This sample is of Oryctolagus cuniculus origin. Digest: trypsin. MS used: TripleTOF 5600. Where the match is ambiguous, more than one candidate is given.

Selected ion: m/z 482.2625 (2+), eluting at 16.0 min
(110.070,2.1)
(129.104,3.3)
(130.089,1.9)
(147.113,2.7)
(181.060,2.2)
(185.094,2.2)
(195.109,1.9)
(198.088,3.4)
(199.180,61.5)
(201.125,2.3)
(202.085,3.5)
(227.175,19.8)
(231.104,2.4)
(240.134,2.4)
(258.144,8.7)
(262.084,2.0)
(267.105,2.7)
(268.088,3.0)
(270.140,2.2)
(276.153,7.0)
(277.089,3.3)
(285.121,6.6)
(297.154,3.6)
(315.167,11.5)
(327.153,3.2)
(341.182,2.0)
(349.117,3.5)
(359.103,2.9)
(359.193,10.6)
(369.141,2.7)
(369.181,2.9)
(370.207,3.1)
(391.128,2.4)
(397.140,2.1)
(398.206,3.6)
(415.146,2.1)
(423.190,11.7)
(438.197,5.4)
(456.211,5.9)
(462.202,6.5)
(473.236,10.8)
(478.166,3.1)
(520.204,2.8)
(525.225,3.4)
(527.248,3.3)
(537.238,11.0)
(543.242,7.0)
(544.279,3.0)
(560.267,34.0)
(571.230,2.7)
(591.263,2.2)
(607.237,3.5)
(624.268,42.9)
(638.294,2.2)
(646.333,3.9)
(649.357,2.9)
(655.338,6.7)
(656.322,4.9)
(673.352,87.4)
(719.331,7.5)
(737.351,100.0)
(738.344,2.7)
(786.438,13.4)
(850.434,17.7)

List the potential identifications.
IILSNM[Oxidation]EK
Match confidence: very strong, 99%
Alternatives: none found

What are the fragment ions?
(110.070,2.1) none
(129.104,3.3) y_1-H2O
(130.089,1.9) y_1-NH3
(147.113,2.7) y_1
(181.060,2.2) none
(185.094,2.2) none
(195.109,1.9) none
(198.088,3.4) none
(199.180,61.5) a_2
(201.125,2.3) int(LS)
(202.085,3.5) none
(227.175,19.8) b_2
(231.104,2.4) none
(240.134,2.4) none
(258.144,8.7) y_2-H2O
(262.084,2.0) int(NM[Oxidation])
(267.105,2.7) none
(268.088,3.0) none
(270.140,2.2) none
(276.153,7.0) y_2
(277.089,3.3) none
(285.121,6.6) none
(297.154,3.6) int(LSN-H2O)
(315.167,11.5) int(LSN)
(327.153,3.2) none
(341.182,2.0) none
(349.117,3.5) int(SNM[Oxidation])
(359.103,2.9) none
(359.193,10.6) y_3-CH4SO
(369.141,2.7) none
(369.181,2.9) y_6 2+
(370.207,3.1) none
(391.128,2.4) int(NM[Oxidation]E)
(397.140,2.1) none
(398.206,3.6) none
(415.146,2.1) none
(423.190,11.7) y_3
(438.197,5.4) none
(456.211,5.9) none
(462.202,6.5) int(LSNM[Oxidation])
(473.236,10.8) y_4-CH4SO
(478.166,3.1) none
(520.204,2.8) y_4-NH3
(525.225,3.4) none
(527.248,3.3) none
(537.238,11.0) y_4
(543.242,7.0) none
(544.279,3.0) none
(560.267,34.0) y_5-CH4SO
(571.230,2.7) none
(591.263,2.2) none
(607.237,3.5) y_5-NH3
(624.268,42.9) y_5
(638.294,2.2) none
(646.333,3.9) none
(649.357,2.9) none
(655.338,6.7) none
(656.322,4.9) none
(673.352,87.4) y_6-CH4SO
(719.331,7.5) y_6-H2O
(737.351,100.0) y_6
(738.344,2.7) none
(786.438,13.4) y_7-CH4SO
(850.434,17.7) y_7

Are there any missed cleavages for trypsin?
No.

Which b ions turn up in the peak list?
b2.

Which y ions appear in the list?
y1, y2, y3, y4, y5, y6 and y7.